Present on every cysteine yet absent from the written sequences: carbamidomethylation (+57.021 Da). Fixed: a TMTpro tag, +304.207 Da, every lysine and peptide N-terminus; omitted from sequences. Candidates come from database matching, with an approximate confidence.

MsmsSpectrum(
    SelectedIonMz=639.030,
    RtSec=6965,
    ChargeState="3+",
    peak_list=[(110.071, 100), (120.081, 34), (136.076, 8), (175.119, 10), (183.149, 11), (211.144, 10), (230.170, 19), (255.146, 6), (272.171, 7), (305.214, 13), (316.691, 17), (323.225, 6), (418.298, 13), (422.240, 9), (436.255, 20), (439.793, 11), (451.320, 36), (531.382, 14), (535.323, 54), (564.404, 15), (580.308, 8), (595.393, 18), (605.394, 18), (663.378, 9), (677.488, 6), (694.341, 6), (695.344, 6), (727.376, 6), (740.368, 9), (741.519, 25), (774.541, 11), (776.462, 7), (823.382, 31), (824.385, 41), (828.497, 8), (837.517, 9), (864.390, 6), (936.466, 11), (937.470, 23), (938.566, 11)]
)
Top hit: GM[Oxidation]AFLHTLEPLIPR - 99%
Elemental formula: C82[13C]7H144N20[15N]2O22S
Intensity explained: 35%
Bond coverage: 7 of 13
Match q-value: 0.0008
Protein match: Scaffold protein ILK (ILK, Q13418)
Position in protein: 304-317
Organism: Homo sapiens
Residues the ladder does not order: G1-A3, L5-H6, L8-E9, P10-I12
Fragment matches: 110.071 [H immonium], 120.081 [F immonium], 595.393 [y5], 305.214 [intact tag], 938.566 [y8], 175.119 [y1], 663.378 [b4-CH4SO], 837.517 [y7], 580.308 [b3], 272.171 [y2], 776.462 [b5-CH4SO], 727.376 [b4], 255.146 [y2-NH3]

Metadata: The analysed material came from Homo sapiens. The proteins had been digested by trypsin. Acquired on Orbitrap Exploris 480 with HCD.